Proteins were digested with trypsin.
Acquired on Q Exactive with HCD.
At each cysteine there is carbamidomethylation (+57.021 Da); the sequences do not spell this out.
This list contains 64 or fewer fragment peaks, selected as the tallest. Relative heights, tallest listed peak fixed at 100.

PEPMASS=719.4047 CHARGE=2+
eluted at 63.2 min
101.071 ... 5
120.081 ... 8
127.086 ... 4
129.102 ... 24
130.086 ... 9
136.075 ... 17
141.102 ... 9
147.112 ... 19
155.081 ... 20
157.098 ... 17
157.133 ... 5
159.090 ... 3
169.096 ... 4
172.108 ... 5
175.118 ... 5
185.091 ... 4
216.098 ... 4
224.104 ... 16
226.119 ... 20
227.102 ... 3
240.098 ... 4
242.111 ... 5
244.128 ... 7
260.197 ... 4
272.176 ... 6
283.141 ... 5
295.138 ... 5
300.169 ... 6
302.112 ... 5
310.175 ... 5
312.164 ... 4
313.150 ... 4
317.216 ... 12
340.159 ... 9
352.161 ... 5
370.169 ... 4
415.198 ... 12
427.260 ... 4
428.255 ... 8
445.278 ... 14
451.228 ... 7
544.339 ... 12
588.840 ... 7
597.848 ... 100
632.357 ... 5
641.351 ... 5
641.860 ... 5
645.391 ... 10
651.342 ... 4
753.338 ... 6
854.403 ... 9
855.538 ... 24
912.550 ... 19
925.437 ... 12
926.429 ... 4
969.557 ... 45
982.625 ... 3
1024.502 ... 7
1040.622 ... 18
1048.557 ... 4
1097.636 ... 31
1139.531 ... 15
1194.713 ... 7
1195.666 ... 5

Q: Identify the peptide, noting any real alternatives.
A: VGSPGAGGPLTVQGLK (prob. 99%)

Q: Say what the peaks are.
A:
ion	m/z
y_1	147.112
y_2	260.197
y_3	317.216
y_4	445.278
y_5	544.339
y_6	645.391
y_8	855.538
y_9	912.550
y_10	969.557
y_11	1040.622
y_12	1097.636
y_13++	597.848
y_14++	641.351
b_2	157.098
b_3	244.128
y_1-NH3	130.086
y_4-NH3	428.255
y_13-H2O++	588.840
y_14-H2O++	632.357
b_3-H2O	226.119
b_6-H2O	451.228
a_2	129.102
int(PG-CO)	127.086
int(PG)	155.081
int(SP)	185.091
int(GSP-H2O)	224.104
int(GSP)	242.111
int(PGAG)	283.141
int(SPGA)	313.150
int(PGAGG)	340.159
imm Q	101.071